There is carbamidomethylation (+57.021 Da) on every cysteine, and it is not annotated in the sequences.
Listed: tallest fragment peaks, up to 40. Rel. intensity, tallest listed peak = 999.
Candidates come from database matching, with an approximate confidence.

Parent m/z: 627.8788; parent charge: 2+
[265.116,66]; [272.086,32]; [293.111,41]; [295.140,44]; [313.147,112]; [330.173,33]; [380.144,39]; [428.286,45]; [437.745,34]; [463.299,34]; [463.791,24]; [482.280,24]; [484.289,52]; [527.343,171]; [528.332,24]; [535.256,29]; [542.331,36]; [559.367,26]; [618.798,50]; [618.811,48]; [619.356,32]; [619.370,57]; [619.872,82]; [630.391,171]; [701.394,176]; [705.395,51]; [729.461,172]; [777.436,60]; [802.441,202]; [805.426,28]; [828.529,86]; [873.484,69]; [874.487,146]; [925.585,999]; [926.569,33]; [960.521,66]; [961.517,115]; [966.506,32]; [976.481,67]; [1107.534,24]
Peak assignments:
y6 630.391
y7 +V 729.461
y8 +V 828.529
y9 +P 925.585
y9^2 463.299
y10^2 +K 527.343
b3 +SNK 330.173
y5-NH3 542.331
b3-NH3 313.147
b10-H2O^2 482.280
p-NH3^2 619.370
p-NH3^2 13C 619.872
Call: SNKPVVAITAVR [almost certain]
Modified residues: none
Molecular formula: C55H99N17O16
Theoretical neutral mass: 1253.7456 Da
Precursor error: -2.0 ppm
Matched intensity: 54%
Precursor neutral mass: 1253.743 Da

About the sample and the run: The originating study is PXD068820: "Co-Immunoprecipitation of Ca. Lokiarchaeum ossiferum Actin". The sample was prepared from Candidatus Lokiarchaeum ossiferum. Recorded for this sample: material: formaldehyde-crosslinked cell lysate; treatment: IgG beads (control); extract: immunoprecipitation, on-bead digest. Protease: trypsin. Instrument | timsTOF HT.